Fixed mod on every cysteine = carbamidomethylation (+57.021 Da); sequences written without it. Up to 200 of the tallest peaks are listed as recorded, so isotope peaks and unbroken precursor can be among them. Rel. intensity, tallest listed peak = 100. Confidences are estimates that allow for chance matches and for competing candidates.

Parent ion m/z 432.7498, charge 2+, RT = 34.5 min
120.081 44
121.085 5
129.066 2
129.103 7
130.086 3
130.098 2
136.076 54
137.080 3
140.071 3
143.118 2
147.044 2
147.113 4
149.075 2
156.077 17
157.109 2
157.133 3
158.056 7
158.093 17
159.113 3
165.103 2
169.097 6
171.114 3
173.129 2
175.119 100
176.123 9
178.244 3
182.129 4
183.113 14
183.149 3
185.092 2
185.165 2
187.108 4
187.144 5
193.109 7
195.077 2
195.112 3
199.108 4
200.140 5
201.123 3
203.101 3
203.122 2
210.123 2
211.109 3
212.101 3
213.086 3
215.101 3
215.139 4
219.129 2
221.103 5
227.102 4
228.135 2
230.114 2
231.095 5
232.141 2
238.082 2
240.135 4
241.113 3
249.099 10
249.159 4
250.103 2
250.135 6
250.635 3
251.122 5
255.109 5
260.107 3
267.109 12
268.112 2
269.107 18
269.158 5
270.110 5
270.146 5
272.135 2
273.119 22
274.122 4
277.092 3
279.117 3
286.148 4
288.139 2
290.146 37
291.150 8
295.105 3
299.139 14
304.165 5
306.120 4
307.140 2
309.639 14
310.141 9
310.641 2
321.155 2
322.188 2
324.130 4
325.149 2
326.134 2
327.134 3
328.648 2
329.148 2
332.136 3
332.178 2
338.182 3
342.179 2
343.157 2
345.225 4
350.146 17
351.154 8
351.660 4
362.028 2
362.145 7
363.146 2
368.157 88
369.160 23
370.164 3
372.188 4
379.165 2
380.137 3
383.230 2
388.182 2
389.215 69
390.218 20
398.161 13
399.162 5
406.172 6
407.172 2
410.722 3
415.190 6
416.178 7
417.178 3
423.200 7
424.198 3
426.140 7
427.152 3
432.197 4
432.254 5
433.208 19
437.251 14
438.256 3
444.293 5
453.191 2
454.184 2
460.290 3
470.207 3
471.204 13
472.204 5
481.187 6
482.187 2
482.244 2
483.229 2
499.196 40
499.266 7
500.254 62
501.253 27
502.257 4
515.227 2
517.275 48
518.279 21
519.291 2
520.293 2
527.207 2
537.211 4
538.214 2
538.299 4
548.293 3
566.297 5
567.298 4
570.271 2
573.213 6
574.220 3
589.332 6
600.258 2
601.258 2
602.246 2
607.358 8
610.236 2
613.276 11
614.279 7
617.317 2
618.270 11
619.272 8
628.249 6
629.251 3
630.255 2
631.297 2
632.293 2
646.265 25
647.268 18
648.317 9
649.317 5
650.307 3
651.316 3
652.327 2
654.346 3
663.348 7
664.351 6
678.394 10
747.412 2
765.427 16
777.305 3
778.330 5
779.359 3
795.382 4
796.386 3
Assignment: VSAYVLGR
Estimated confidence: 0.99
Chemical formula: C39H65N11O11
Error: -1.7 ppm
Matched intensity: 16%
Backbone bonds with an ion: 7 of 7
Precursor neutral mass: 863.485 Da
Residues whose order the peaks leave open: none
Annotated peaks: 175.12 -> y1 | 136.08 -> immonium Y | 158.09 -> y1-NH3 | 765.43 -> y7 | 678.39 -> y6 | 176.12 -> y1 isotope | 607.36 -> y5 | 169.10 -> b2-H2O | 444.29 -> y4 | 240.14 -> b3-H2O | 187.11 -> b2 | 345.23 -> y3 | 137.08 -> immonium Y isotope | 159.11 -> a2 | 157.11 -> y1-H2O | 232.14 -> y2 | 747.41 -> y7-H2O
Further peaks fit a co-eluting peptide: TEHMFMQVDR/3 at m/z 431.86, with 290.15 -> y2 | 368.16 -> b3 | 389.22 -> y3 | 499.20 -> b4 | 517.28 -> y4 | 646.27 -> b5 | 648.32 -> y5 | 777.31 -> b6 | 795.38 -> y6

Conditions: Sampled organism(s): Moorella thermoacetica ATCC 39073. Sample details: strain: ATCC 39073. Digestion protease: trypsin. The measurements used Orbitrap Fusion Lumos as the mass spectrometer and HCD for fragmentation.